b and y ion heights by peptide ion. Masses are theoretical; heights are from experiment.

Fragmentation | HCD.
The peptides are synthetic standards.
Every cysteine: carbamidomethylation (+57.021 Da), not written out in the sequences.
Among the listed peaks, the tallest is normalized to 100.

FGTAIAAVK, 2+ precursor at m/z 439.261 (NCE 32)
> 147.113 [46] y1
> 205.097 [64] b2
> 246.181 [35] y2
> 251.173 [2] y5^2
> 286.692 [2] y6^2
> 306.145 [14] b3
> 317.218 [38] y3
> 337.216 [1] y7^2
> 377.182 [4] b4
> 388.255 [69] y4
> 501.340 [70] y5
> 572.377 [64] y6
> 673.424 [54] y7
> 730.446 [100] y8

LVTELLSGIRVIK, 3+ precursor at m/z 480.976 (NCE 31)
> 147.113 [13] y1
> 213.160 [27] b2
> 260.197 [4] y2
> 314.207 [3] b3
> 359.265 [2] y3
> 386.756 [4] y7^2
> 443.298 [9] y8^2
> 499.840 [33] y9^2
> 515.366 [3] y4
> 564.361 [24] y10^2
> 614.885 [100] y11^2
> 628.450 [3] y5
> 685.472 [21] y6
> 772.504 [63] y7
> 885.588 [35] y8
> 998.672 [24] y9
> 1082.657 [7] b10

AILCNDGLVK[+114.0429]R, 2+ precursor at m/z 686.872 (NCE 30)
> 175.119 [22] y1
> 185.128 [53] b2
> 298.213 [18] b3
> 417.257 [25] y2
> 458.243 [4] b4
> 516.325 [30] y3
> 538.269 [39] y8^2
> 572.286 [3] b5
> 594.811 [48] y9^2
> 629.409 [10] y4
> 651.353 [4] y10^2
> 801.458 [37] y6
> 915.501 [90] y7
> 1075.531 [100] y8
> 1188.615 [54] y9
> 1198.625 [3] b10

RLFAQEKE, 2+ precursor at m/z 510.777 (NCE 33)
> 148.060 [10] y1
> 244.653 [1] b4^2
> 270.192 [6] b2
> 276.155 [32] y2
> 308.682 [2] b5^2
> 373.203 [1] b6^2
> 405.198 [5] y3
> 417.261 [22] b3
> 437.251 [2] b7^2
> 488.298 [42] b4
> 533.257 [1] y4
> 604.294 [3] y5
> 616.357 [75] b5
> 745.399 [100] b6
> 751.362 [2] y6
> 864.446 [1] y7
> 873.494 [10] b7